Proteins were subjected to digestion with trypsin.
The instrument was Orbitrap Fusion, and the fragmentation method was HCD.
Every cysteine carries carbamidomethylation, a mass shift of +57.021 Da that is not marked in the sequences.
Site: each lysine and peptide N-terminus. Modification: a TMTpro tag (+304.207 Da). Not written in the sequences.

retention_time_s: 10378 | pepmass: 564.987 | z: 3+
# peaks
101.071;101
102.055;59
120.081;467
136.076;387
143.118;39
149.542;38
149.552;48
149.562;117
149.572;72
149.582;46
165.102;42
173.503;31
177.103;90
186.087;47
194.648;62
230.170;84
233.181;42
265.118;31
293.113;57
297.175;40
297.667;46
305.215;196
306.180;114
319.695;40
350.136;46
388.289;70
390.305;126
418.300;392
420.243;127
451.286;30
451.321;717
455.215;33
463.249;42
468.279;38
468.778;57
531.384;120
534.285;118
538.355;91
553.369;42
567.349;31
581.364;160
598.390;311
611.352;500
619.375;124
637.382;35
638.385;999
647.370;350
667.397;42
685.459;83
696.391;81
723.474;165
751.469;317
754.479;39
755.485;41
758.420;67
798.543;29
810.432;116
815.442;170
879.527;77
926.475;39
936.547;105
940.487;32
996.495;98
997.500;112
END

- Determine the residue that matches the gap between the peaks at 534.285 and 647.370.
  Observed 113.085, residue mass 113.084, matched to leucine or isoleucine (L/I).

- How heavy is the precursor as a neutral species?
  The expression (m/z − 1.00728) × 3 evaluates to 1691.939 Da.

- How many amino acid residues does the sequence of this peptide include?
  Length: 10 residues.

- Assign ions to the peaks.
  451.321 is y1; 598.390 is y2; 754.479 is y4; 420.243 is b1; 534.285 is b3; 647.370 is b4; 810.432 is b5; 996.495 is b7; 581.364 is y2-NH3; 619.375 is a4; 350.136 is int(YEG); 102.055 is imm(E); 120.081 is imm(F); 136.076 is imm(Y); 305.215 is intact tag; 997.500 is b7 isotope

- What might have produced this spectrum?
  1. N(deam)GGIYEGVFK (confident)

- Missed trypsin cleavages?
  Zero missed sites.

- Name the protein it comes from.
  Ataxin-2 (Atxn2, O70305), residues 256 to 265.